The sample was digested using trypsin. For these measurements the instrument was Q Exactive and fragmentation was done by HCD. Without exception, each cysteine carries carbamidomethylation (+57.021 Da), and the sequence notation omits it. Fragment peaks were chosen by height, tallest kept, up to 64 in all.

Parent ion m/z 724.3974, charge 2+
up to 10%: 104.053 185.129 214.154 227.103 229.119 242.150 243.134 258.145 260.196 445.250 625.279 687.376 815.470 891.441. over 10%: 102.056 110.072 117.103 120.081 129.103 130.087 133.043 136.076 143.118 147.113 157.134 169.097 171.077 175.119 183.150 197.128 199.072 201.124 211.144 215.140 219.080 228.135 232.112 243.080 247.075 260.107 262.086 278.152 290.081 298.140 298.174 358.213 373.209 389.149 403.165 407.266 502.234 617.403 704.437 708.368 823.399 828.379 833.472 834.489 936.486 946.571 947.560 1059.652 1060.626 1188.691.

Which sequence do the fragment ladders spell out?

Precursor m/z = 724.3974, charge = 2+, neutral mass = 1446.780 Da.

For the y series, read from the C-terminus and start from water plus a proton (19.018):
y1 147.113: +128.095 = K
y2 260.196: +113.083 = L/I
y3 407.266: +147.070 = F
y5 617.403: +210.137 = maybe L/I + P; order not shown
y6 704.437: +87.034 = S
y7 833.472: +129.035 = E
y8 946.571: +113.099 = L/I
y9 1059.652: +113.081 = L/I
y10 1188.691: +129.039 = E
Step from the last y ion to MH+: 259.10 = maybe C(+57.02) + V, or M + Q; order not shown

b ions, from the N-terminus, starting at a proton (1.007):
b2 260.107: +259.100 = maybe C(+57.02) + V, or M + Q; order not shown
b3 389.149: +129.042 = E
b4 502.234: +113.085 = L/I

From these steps alone: {259.100}ELLES{210.137}FLK. Each L may be isoleucine.

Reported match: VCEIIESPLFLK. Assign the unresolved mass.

259.100 Da is VC(cam), whose residues add up to 259.099.
210.137 Da is PL, whose residues add up to 210.137.
The whole peptide comes to 1446.779 Da, against 1446.780 measured.

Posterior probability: 99%
Fragment matches:
- 102.056: E immonium
- 120.081: F immonium
- 129.103: y1-18
- 130.087: y1-17
- 133.043: C(cam) immonium
- 147.113: y1
- 232.112: a2
- 260.107: b2
- 260.196: y2
- 298.174: SPL internal
- 358.213: PLF internal
- 389.149: b3
- 403.165: CEI internal
- 407.266: y3
- 502.234: b4
- 617.403: y5
- 704.437: y6
- 815.470: y7-18
- 833.472: y7
- 946.571: y8
- 1059.652: y9
- 1188.691: y10